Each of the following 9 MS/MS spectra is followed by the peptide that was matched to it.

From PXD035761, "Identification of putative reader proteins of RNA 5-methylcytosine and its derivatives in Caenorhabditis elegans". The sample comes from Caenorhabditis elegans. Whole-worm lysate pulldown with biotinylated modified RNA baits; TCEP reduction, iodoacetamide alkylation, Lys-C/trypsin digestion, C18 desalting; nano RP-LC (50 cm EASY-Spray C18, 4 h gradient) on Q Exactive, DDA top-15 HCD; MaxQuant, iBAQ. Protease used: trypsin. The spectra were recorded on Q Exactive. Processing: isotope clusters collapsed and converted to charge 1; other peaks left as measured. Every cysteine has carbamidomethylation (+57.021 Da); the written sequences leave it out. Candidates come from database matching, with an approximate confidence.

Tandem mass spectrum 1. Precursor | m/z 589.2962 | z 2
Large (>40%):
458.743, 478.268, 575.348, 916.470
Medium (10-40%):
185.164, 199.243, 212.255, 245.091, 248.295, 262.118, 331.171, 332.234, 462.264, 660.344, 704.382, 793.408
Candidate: FNPDEIISSR - 0.90
Marked peaks: y4+ = 462.264 | y5+ = 575.348 | y6+ = 704.382 | y8+ = 916.470 | y8++ = 458.743 | b2+ = 262.118 | b2-NH3+ = 245.091 | a3+ = 331.171

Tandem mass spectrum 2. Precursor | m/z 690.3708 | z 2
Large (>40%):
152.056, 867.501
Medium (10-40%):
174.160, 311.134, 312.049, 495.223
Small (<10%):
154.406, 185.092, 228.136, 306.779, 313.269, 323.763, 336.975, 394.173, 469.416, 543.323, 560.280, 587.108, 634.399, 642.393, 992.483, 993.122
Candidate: (-17.03)-QAQTTPQVVATPR - 0.90
Marked peaks: y5+ = 543.323 | y6+ = 642.393 | y8+ = 867.501 | b3+ = 311.134 | b4-H2O+ = 394.173 | b5-H2O+ = 495.223 | int(QV) = 228.136

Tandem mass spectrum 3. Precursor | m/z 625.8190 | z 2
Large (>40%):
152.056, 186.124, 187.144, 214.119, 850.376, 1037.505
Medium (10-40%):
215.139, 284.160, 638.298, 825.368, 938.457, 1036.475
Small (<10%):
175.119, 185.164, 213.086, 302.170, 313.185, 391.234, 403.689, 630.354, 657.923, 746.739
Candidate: NVVLSCFAQGR - 0.90
Marked peaks: y1+ = 175.119 | y7+ = 825.368 | y8+ = 938.457 | y9+ = 1037.505 | b2+ = 214.119 | b3+ = 313.185 | a2+ = 186.124

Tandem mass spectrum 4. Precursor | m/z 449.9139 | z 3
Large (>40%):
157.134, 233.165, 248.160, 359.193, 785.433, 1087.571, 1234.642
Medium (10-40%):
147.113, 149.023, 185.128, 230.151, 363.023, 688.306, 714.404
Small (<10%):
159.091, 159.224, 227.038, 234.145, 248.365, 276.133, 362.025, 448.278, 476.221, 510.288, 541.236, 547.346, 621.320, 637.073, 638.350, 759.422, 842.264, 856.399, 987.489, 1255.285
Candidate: IFGRDPDVSITK - 0.99
Marked peaks: y1+ = 147.113 | y2+ = 248.160 | y4+ = 448.278 | y5+ = 547.346 | y7+ = 759.422 | y10+ = 1087.571 | y11+ = 1234.642 | b9+ = 987.489 | y2-H2O+ = 230.151 | a2+ = 233.165 | int(FGRD) = 476.221

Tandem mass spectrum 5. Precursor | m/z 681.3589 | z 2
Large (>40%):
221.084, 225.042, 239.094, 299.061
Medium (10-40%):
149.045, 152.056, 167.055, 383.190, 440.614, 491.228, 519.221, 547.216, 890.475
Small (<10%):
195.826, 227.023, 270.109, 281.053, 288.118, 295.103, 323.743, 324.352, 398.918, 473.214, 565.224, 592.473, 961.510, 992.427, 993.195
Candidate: DATLAPLEFWAK - 0.90
Marked peaks: y7+ = 890.475 | y8+ = 961.510 | b3+ = 288.118 | b3-H2O+ = 270.109 | b4-H2O+ = 383.190

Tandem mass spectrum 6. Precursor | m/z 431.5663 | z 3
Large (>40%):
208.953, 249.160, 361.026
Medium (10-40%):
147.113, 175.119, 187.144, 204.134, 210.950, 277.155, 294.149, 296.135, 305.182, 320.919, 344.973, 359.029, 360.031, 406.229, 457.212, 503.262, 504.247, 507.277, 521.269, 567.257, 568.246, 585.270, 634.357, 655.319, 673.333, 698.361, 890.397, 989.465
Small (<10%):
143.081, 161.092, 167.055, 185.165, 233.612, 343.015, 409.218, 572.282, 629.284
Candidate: TGHLYTLTTTGK - 0.99
Marked peaks: y1+ = 147.113 | y2+ = 204.134 | y3+ = 305.182 | y4+ = 406.229 | y5+ = 507.277 | b3+ = 296.135 | b4+ = 409.218 | b5+ = 572.282 | b6+ = 673.333 | b6-H2O+ = 655.319

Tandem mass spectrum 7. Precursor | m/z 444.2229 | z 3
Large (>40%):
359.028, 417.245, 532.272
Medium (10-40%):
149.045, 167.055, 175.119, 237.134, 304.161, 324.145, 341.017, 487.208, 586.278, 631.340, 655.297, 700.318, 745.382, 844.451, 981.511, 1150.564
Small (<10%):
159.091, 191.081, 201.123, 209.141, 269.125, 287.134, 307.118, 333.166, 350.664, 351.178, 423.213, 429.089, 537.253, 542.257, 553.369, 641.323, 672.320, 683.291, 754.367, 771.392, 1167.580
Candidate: YWHVNVDLER - 0.99
Marked peaks: y1+ = 175.119 | y2+ = 304.161 | y3+ = 417.245 | y4+ = 532.272 | y5+ = 631.340 | y6+ = 745.382 | y7+ = 844.451 | y8+ = 981.511 | y9+ = 1167.580 | b3+ = 487.208 | b4+ = 586.278 | b5+ = 700.318 | b5++ = 350.664 | y2-NH3+ = 287.134 | y9-NH3+ = 1150.564 | b5-NH3+ = 683.291 | a5+ = 672.320 | int(HV-CO) = 209.141 | int(HV) = 237.134 | int(WH) = 324.145 | int(HVN) = 351.178 | int(WHV) = 423.213 | int(WHVN) = 537.253 | imm. W = 159.091

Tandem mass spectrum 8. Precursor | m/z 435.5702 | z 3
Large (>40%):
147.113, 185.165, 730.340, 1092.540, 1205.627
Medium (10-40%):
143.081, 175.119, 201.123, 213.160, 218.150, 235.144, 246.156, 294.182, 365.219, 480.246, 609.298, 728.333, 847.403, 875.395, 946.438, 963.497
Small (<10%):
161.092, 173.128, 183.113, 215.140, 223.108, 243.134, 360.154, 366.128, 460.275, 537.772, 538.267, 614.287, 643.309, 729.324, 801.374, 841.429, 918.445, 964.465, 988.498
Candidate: VIEVNRDNFAK - 0.99
Marked peaks: y1+ = 147.113 | y2+ = 218.150 | y3+ = 365.219 | y3++ = 183.113 | y8+ = 963.497 | y9+ = 1092.540 | y10+ = 1205.627 | b2+ = 213.160 | y2-NH3+ = 201.123 | y7-NH3+ = 847.403 | y9-H2O++ = 537.772 | y9-NH3++ = 538.267 | a2+ = 185.165 | int(IE-CO) = 215.140 | int(IE) = 243.134

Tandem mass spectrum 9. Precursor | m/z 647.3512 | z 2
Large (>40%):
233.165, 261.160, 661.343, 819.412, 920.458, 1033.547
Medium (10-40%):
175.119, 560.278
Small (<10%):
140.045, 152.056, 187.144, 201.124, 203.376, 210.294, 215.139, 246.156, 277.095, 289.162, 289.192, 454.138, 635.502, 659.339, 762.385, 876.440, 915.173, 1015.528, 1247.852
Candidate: FILTGTPFQNR - 0.99
Marked peaks: y1+ = 175.119 | y2+ = 289.162 | y5+ = 661.343 | y6+ = 762.385 | y7+ = 819.412 | y8+ = 920.458 | y9+ = 1033.547 | b2+ = 261.160 | y9-H2O+ = 1015.528 | a2+ = 233.165 | int(LT-CO) = 187.144 | int(LT) = 215.139